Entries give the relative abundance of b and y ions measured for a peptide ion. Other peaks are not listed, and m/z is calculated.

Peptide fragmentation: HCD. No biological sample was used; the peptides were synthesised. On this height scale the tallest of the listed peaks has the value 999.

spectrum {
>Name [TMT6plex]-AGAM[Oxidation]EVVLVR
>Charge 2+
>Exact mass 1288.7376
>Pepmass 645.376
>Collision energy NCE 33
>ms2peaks
peak(175.119, 999) [y1]
peak(274.187, 70) [y2]
peak(301.207, 340) [b1]
peak(358.229, 120) [b2]
peak(387.271, 70) [y3]
peak(429.266, 150) [b3]
peak(486.340, 40) [y4]
peak(576.301, 40) [b4]
peak(585.408, 300) [y5]
peak(705.344, 170) [b5]
peak(714.451, 120) [y6]
peak(804.412, 150) [b6]
peak(861.486, 20) [y7]
peak(903.481, 180) [b7]
peak(989.545, 60) [y9]
peak(1016.565, 80) [b8]
peak(1115.633, 80) [b9]
}

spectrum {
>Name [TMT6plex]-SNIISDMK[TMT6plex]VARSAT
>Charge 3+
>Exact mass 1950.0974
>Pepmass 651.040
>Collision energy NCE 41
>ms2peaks
peak(120.066, 99) [y1]
peak(191.103, 33) [y2]
peak(317.202, 329) [b1]
peak(431.245, 845) [b2]
peak(434.236, 77) [y4]
peak(481.303, 55) [y7^2+]
peak(505.273, 132) [y5]
peak(544.329, 999) [b3]
peak(546.823, 823) [y8^2+]
peak(604.341, 187) [y6]
peak(647.853, 88) [y10^2+]
peak(657.413, 285) [b4]
peak(674.389, 406) [b8^2+]
peak(704.395, 110) [y11^2+]
peak(723.923, 165) [b9^2+]
peak(744.445, 99) [b5]
peak(759.442, 143) [b10^2+]
peak(760.937, 66) [y12^2+]
peak(817.958, 88) [y13^2+]
peak(837.492, 22) [b11^2+]
peak(859.472, 549) [b6]
peak(961.599, 33) [y7]
peak(990.513, 44) [b7]
peak(1092.640, 66) [y8]
peak(1207.667, 33) [y9]
peak(1294.699, 110) [y10]
peak(1407.783, 44) [y11]
}

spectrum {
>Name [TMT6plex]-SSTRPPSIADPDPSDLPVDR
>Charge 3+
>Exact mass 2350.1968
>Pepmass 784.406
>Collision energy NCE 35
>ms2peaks
peak(175.119, 290) [y1]
peak(290.146, 20) [y2]
peak(317.202, 30) [b1]
peak(331.195, 30) [b4^2+]
peak(404.234, 20) [b2]
peak(449.735, 20) [y8^2+]
peak(471.764, 30) [b7^2+]
peak(486.267, 90) [y4]
peak(505.282, 20) [b3]
peak(528.306, 20) [b8^2+]
peak(563.825, 40) [b9^2+]
peak(599.351, 460) [y5]
peak(621.338, 999) [b10^2+]
peak(661.383, 40) [b4]
peak(669.864, 10) [b11^2+]
peak(714.378, 20) [y6]
peak(727.378, 430) [b12^2+]
peak(801.410, 20) [y7]
peak(845.918, 10) [y16^2+]
peak(876.934, 160) [b15^2+]
peak(898.463, 679) [y8]
peak(933.476, 20) [b16^2+]
peak(1089.050, 10) [b19^2+]
peak(1110.543, 210) [y10]
peak(1241.669, 60) [b10]
peak(1296.607, 50) [y12]
peak(1453.748, 20) [b12]
}

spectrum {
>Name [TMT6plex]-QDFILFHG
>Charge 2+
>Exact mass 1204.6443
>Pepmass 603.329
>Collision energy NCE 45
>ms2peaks
peak(213.098, 430) [y2]
peak(358.229, 130) [b1]
peak(360.167, 20) [y3]
peak(473.256, 999) [b2]
peak(620.324, 869) [b3]
peak(733.408, 410) [b4]
peak(846.492, 80) [b5]
}

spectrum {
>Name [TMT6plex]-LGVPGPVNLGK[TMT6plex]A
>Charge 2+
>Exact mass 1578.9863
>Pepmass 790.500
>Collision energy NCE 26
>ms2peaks
peak(343.254, 100) [b1]
peak(400.276, 80) [b2]
peak(447.313, 20) [y2]
peak(499.344, 999) [b3]
peak(504.334, 50) [y3]
peak(541.332, 200) [y9^2+]
peak(590.866, 10) [y10^2+]
peak(617.418, 20) [y4]
peak(653.418, 30) [b5]
peak(731.461, 30) [y5]
peak(745.977, 150) [b11^2+]
peak(927.582, 20) [y7]
peak(1076.667, 10) [b9]
peak(1081.657, 400) [y9]
peak(1237.747, 30) [y11]
}

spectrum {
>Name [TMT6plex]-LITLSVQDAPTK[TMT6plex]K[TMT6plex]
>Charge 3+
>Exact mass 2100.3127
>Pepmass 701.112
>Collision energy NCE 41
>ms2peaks
peak(343.254, 999) [b1]
peak(367.270, 40) [y2^2+]
peak(376.276, 330) [y1]
peak(417.794, 20) [y3^2+]
peak(456.338, 569) [b2]
peak(466.321, 430) [y4^2+]
peak(501.839, 829) [y5^2+]
peak(557.386, 599) [b3]
peak(559.353, 50) [y6^2+]
peak(623.382, 70) [y7^2+]
peak(670.470, 330) [b4]
peak(672.916, 40) [y8^2+]
peak(716.432, 60) [y9^2+]
peak(733.534, 80) [y2]
peak(757.502, 420) [b5]
peak(772.974, 30) [y10^2+]
peak(823.498, 50) [y11^2+]
peak(834.581, 70) [y3]
peak(856.570, 70) [b6]
peak(880.040, 30) [y12^2+]
peak(931.634, 310) [y4]
peak(984.629, 40) [b7]
peak(1002.671, 150) [y5]
peak(1099.656, 180) [b8]
peak(1117.698, 80) [y6]
peak(1170.693, 50) [b9]
peak(1245.757, 50) [y7]
peak(1344.825, 20) [y8]
peak(1431.857, 30) [y9]
}

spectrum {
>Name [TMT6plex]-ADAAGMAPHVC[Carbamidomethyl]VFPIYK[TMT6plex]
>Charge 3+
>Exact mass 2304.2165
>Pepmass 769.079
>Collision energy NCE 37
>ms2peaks
peak(301.207, 50) [b1]
peak(376.276, 260) [y1]
peak(416.234, 170) [b2]
peak(487.271, 90) [b3]
peak(526.263, 390) [b9^2+]
peak(539.339, 360) [y2]
peak(558.308, 130) [b4]
peak(575.797, 80) [b10^2+]
peak(615.330, 729) [b5]
peak(652.423, 70) [y3]
peak(655.813, 90) [b11^2+]
peak(746.370, 699) [b6]
peak(749.476, 480) [y4]
peak(817.408, 999) [b7]
peak(896.544, 150) [y5]
peak(914.460, 30) [b8]
peak(995.613, 20) [y6]
peak(1051.519, 30) [b9]
peak(1155.643, 40) [y7]
peak(1254.712, 20) [y8]
}

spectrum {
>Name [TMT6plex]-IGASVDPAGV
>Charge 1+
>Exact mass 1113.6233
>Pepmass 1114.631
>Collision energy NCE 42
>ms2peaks
peak(118.086, 20) [y1]
peak(175.108, 40) [y2]
peak(246.145, 50) [y3]
peak(343.198, 100) [y4]
peak(343.254, 659) [b1]
peak(400.276, 999) [b2]
peak(458.225, 20) [y5]
peak(471.313, 949) [b3]
peak(558.345, 929) [b4]
peak(657.413, 120) [b5]
peak(772.440, 380) [b6]
}

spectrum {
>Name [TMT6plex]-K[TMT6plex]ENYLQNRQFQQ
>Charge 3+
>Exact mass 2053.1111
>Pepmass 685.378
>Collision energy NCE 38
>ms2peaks
peak(147.076, 559) [y1]
peak(275.135, 70) [y2]
peak(294.218, 230) [b1^2+]
peak(358.739, 529) [b2^2+]
peak(415.760, 829) [b3^2+]
peak(497.292, 999) [b4^2+]
peak(553.834, 689) [b5^2+]
peak(587.428, 110) [b1]
peak(617.863, 749) [b6^2+]
peak(674.885, 370) [b7^2+]
peak(706.363, 130) [y5]
peak(752.935, 360) [b8^2+]
peak(816.965, 170) [b9^2+]
peak(820.406, 370) [y6]
peak(830.514, 110) [b3]
peak(890.499, 200) [b10^2+]
peak(954.528, 250) [b11^2+]
peak(993.577, 80) [b4]
peak(1061.549, 300) [y8]
peak(1224.612, 170) [y9]
peak(1338.655, 150) [y10]
peak(1467.698, 130) [y11]
}

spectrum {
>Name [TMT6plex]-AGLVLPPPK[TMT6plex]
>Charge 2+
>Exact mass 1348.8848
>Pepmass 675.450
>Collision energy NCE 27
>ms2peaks
peak(301.207, 40) [b1]
peak(334.221, 10) [y4^2+]
peak(358.229, 30) [b2]
peak(376.276, 30) [y1]
peak(390.763, 10) [y5^2+]
peak(471.313, 140) [b3]
peak(473.328, 60) [y2]
peak(570.381, 440) [y3]
peak(667.434, 999) [y4]
peak(683.465, 849) [b5]
peak(780.518, 170) [y5]
peak(879.586, 30) [y6]
peak(1049.692, 20) [y8]
}

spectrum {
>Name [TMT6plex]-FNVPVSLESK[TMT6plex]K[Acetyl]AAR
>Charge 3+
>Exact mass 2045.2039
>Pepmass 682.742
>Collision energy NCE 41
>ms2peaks
peak(175.119, 370) [y1]
peak(246.156, 50) [y2]
peak(317.193, 60) [y3]
peak(377.239, 350) [b1]
peak(422.782, 20) [y5^2+]
peak(466.298, 120) [y6^2+]
peak(487.299, 60) [y4]
peak(491.282, 999) [b2]
peak(530.819, 30) [y7^2+]
peak(590.350, 709) [b3]
peak(630.877, 40) [y9^2+]
peak(680.411, 20) [y10^2+]
peak(687.403, 30) [b4]
peak(728.938, 240) [y11^2+]
peak(778.472, 20) [y12^2+]
peak(780.464, 20) [b10^2+]
peak(786.471, 70) [b5]
peak(835.494, 30) [y13^2+]
peak(865.516, 20) [b11^2+]
peak(873.503, 60) [b6]
peak(931.589, 70) [y6]
peak(936.553, 20) [b13^2+]
peak(1060.631, 40) [y7]
peak(1115.630, 20) [b8]
peak(1173.715, 30) [y8]
peak(1260.747, 50) [y9]
peak(1359.816, 20) [y10]
peak(1456.869, 170) [y11]
}

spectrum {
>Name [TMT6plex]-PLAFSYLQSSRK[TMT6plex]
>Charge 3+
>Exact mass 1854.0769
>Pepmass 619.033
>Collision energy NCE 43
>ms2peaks
peak(266.692, 30) [y2^2+]
peak(310.208, 60) [y3^2+]
peak(327.223, 140) [b1]
peak(353.724, 60) [y4^2+]
peak(376.276, 999) [y1]
peak(417.753, 60) [y5^2+]
peak(440.307, 659) [b2]
peak(474.295, 60) [y6^2+]
peak(511.344, 919) [b3]
peak(532.377, 30) [y2]
peak(555.827, 50) [y7^2+]
peak(599.343, 70) [y8^2+]
peak(658.413, 480) [b4]
peak(672.877, 150) [y9^2+]
peak(706.441, 140) [y4]
peak(708.396, 230) [y10^2+]
peak(745.445, 699) [b5]
peak(764.938, 50) [y11^2+]
peak(834.500, 170) [y5]
peak(908.508, 210) [b6]
peak(947.584, 160) [y6]
peak(1021.592, 70) [b7]
peak(1110.647, 90) [y7]
peak(1197.679, 180) [y8]
peak(1344.747, 160) [y9]
peak(1415.784, 130) [y10]
peak(1528.869, 60) [y11]
}